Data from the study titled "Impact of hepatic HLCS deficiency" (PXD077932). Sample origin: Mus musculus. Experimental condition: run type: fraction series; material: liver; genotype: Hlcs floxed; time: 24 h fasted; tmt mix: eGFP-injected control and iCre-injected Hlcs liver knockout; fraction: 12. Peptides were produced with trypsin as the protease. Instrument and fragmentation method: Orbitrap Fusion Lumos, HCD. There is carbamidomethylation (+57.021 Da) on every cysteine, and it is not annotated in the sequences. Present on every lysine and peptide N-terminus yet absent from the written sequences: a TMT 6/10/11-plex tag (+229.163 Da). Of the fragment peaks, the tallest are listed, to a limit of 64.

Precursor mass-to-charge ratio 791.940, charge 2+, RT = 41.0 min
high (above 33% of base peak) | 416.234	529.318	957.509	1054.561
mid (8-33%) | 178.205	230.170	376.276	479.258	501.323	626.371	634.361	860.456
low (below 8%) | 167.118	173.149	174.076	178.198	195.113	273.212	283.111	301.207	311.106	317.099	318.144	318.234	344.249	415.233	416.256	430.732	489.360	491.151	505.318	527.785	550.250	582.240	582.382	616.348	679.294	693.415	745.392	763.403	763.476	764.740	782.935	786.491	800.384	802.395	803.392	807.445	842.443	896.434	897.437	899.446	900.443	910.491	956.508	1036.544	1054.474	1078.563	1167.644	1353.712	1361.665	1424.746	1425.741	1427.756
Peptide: ADLPPPEEEK
Confidence: high, 99%
Also possible: n/a
Elemental formula: C65[13C]8H117N13[15N]2O23
Theoretical neutral mass: 1581.8656 Da
Matched intensity: 80%
Cleavages seen: 9 of 9
Precursor neutral mass: 1581.865 Da
Residues whose order the peaks leave open: none
Assignments: 167.118 is int PP-CO; 195.113 is int PP; 230.170 is whole tag; 273.212 is a_1; 301.207 is b_1; 376.276 is y_1; 416.234 is b_2; 430.732 is y_5++; 479.258 is y_6++; 501.323 is a_3; 505.318 is y_2; 527.785 is y_7++; 529.318 is b_3; 550.250 is int PPPEE; 582.240 is int PPEEE; 616.348 is y_3-H2O; 626.371 is b_4; 634.361 is y_3; 679.294 is int PPPEEE; 745.392 is y_4-H2O; 763.403 is y_4; 782.935 is precursor-H2O++; 842.443 is y_5-H2O; 860.456 is y_5; 957.509 is y_6; 1036.544 is y_7-H2O; 1054.561 is y_7; 1078.563 is b_8; 1167.644 is y_8